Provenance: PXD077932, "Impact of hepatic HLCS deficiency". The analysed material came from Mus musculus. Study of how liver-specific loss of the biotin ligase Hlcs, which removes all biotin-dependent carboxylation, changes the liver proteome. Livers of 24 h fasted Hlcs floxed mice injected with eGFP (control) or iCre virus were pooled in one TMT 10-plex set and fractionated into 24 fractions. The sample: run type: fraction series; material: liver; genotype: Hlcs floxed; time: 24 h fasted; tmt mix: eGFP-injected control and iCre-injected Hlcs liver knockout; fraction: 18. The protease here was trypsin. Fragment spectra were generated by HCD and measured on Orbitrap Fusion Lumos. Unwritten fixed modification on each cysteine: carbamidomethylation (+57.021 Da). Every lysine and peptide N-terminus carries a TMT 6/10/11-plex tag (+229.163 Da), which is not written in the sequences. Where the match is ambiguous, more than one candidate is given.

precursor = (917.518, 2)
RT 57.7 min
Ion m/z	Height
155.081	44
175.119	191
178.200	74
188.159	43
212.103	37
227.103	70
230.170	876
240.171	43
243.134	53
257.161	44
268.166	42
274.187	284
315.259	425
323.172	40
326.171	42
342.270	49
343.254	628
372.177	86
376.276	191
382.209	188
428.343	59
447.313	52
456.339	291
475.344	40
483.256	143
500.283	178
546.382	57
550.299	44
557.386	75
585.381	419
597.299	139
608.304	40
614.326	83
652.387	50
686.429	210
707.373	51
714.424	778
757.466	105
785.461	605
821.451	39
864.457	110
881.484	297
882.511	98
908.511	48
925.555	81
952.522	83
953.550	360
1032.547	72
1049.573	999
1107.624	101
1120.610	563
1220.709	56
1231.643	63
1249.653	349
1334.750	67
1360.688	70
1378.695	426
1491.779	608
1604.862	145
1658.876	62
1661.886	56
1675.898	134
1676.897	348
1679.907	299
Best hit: IIEEAPAPGINPEVR (99%)
Mods: only the fixed ones
Molecular formula: C79[13C]4H137N20[15N]O25
Intensity explained: 86%
Cleavages seen: 12 of 14
Protein's organism: Mus musculus
Measured neutral mass: 1833.021 Da
Residues the ladder does not order: P8-G9, P12-E13
Marked peaks: 1049.573 y10; 230.170 intact tag; 714.424 b4; 343.254 b1; 1491.779 y14; 785.461 b5; 1120.610 y11; 1378.695 y13; 315.259 a1; 585.381 b3; 953.550 b7; 1249.653 y12; 881.484 y8; 456.339 b2; 274.187 y2; 686.429 a4; 175.119 y1; 382.209 int(PGIN); 500.283 y4; 483.256 y4-NH3; 597.299 y5-NH3; 864.457 y8-NH3; 757.466 a5; 1107.624 b9; 882.511 b6; 372.177 int(IEE); 952.522 y9; 614.326 y5; 925.555 a7; 557.386 a3; 1032.547 y10-NH3; 227.103 int(PE); 1360.688 y13-H2O; 1334.750 b11; 1231.643 y12-H2O; 428.343 a2; 1220.709 b10; 243.134 int(IE); 908.511 parent-H2O++; 550.299 int(PAPGIN); 257.161 y2-NH3; 155.081 int(PG); 268.166 int(PGI); 326.171 int(PEV); 608.304 int(PGINPE); 323.172 int(PAPG); 212.103 int(NP)